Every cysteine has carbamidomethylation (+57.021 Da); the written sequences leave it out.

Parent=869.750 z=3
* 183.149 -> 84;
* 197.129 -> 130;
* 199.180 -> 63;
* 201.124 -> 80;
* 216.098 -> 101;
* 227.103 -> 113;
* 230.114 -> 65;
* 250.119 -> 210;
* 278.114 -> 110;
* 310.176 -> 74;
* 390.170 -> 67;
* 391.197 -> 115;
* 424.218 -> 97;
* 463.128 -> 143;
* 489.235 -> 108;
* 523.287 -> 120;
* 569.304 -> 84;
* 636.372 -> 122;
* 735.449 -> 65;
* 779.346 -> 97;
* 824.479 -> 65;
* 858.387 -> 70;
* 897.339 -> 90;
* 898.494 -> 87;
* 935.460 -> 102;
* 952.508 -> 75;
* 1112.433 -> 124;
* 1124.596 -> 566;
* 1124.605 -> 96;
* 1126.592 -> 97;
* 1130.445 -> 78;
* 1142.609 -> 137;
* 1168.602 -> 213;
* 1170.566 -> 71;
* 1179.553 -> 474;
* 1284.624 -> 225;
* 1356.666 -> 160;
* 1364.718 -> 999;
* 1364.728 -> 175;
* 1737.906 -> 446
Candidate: QGEHDEFADTIPVSEQEFIFIR (toss-up)
Neutral mass: 2606.228 Da
Ions assigned: 824.479 y6; 897.339 b8-NH3; 952.508 y7; 1112.433 b10-H2O; 1130.445 b10; 1168.602 y9; 1364.718 y11

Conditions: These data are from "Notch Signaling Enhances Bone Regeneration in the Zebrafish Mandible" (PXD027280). Biological source: Danio rerio. Sample conditions: material: regenerating mandible tissue. Protein digestion was performed with trypsin. Analysis was carried out on Q Exactive HF. Fragments with a clear isotope pattern were recalculated as singly charged ions.